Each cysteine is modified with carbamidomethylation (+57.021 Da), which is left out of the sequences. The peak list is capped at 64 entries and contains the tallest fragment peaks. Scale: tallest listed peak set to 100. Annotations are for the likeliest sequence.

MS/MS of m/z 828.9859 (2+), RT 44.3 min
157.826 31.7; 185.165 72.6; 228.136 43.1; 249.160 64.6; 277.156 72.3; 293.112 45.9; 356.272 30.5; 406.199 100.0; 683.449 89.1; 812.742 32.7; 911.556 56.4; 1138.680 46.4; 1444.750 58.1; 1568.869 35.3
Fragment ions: 406.199: b3; 683.449: y6; 277.156: b2; 249.160: a2; 911.556: y8; 1138.680: y10; 293.112: internal YE; 228.136: internal IN
Proposed peptide: IYEINLDIPNVLLK
Match probability: 90%
Mods: none
Elemental formula: C78H129N17O22
Monoisotopic mass: 1655.9498 Da
Mass error: +4.5 ppm
Share of listed intensity explained: 67%
Precursor neutral mass: 1655.957 Da
Residues whose order the peaks leave open: I1-Y2, N5-L6, D7-I8, P9-K14

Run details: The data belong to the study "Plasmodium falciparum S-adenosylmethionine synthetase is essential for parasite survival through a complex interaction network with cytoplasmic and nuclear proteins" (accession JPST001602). Protease for the digest: trypsin. Precursors were fragmented using HCD.